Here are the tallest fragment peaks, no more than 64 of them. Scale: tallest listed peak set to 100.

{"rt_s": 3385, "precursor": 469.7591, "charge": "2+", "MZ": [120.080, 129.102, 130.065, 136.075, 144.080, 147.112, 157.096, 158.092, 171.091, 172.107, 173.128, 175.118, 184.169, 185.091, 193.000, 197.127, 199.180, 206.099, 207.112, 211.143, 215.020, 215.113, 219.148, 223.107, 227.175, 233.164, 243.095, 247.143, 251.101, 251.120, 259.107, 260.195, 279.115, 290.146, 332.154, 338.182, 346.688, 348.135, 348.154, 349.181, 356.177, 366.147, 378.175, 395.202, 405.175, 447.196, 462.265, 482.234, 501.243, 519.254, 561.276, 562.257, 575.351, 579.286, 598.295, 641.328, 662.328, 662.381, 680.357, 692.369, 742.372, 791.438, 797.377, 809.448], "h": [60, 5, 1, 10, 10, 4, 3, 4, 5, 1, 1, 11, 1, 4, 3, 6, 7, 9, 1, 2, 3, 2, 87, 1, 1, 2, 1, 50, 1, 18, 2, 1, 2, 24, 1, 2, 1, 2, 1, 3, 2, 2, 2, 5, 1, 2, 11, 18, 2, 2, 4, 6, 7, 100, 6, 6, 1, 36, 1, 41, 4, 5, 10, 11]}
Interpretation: FVLPSYGR 99%
Modified residues: none
Precursor error: +1.6 ppm
Intensity explained: 69%
Bond coverage: 6 of 7
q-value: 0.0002
Precursor neutral mass: 937.504 Da
Order not shown by the fragments: Y6-G7
Annotation: 175.118 = y1, 395.202 = y3, 482.234 = y4, 579.286 = y5, 290.146 = y5 2+, 692.369 = y6, 346.688 = y6 2+, 791.438 = y7, 247.143 = b2, 158.092 = y1-NH3, 215.113 = y2-NH3, 378.175 = y3-NH3, 561.276 = y5-H2O, 562.257 = y5-NH3, 219.148 = a2, 157.096 = int PS-CO, 185.091 = int PS, 211.143 = int LP, 223.107 = int SY-CO, 251.101 = int SY, 348.154 = int PSY, 405.175 = int PSYG, 120.080 = immonium F, 136.075 = immonium Y

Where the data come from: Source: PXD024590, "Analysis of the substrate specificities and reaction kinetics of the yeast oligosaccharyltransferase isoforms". This one is from Saccharomyces cerevisiae. Sample conditions: strain: BY4742 derivative; material: purified oligosaccharyltransferase complex; genotype: OST3 complex only (ost6 deletion, OST3 overexpression, OST4-1D4 tag); extract: tryptic peptides, EndoH deglycosylated. Cleavage enzyme: trypsin. Data were collected with HCD fragmentation on Q Exactive.